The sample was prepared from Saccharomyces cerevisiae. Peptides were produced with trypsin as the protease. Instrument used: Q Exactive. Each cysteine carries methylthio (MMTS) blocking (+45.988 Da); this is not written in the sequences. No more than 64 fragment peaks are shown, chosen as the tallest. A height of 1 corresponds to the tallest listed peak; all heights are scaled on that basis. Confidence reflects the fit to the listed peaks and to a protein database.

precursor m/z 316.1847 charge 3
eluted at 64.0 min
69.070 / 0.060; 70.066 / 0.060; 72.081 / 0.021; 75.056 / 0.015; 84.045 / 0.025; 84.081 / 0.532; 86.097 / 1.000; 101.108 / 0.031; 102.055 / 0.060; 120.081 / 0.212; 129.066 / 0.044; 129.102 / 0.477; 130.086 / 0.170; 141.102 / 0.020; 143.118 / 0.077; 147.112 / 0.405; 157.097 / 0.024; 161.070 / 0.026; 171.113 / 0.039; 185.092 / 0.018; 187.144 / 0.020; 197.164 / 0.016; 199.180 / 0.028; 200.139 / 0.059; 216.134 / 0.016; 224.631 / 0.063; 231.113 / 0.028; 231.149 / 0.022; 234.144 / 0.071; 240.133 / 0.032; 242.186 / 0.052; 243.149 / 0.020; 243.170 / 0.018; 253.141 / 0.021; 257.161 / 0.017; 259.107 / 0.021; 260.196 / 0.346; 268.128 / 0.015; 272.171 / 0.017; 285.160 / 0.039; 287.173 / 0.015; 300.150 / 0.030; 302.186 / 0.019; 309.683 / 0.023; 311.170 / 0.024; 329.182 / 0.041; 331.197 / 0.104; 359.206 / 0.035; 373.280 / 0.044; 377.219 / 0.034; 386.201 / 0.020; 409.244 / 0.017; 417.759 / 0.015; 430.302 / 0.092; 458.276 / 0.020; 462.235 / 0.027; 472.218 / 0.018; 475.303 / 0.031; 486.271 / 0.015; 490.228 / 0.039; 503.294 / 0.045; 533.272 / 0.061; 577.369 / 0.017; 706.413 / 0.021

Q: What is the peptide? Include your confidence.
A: SALGMNLLK
Match confidence: good, 95%

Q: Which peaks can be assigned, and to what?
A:
mz,ion
84.081,imm. K-NH3
86.097,imm. L/I
101.108,imm. K
129.102,y1-H2O
130.086,y1-NH3
143.118,internal LG-CO
147.112,y1
171.113,internal LG
187.144,y3^2
242.186,y2-H2O
243.170,y2-NH3
260.196,y2
287.173,y8^3
309.683,y5^2
311.170,b4-H2O
329.182,b4
373.280,y3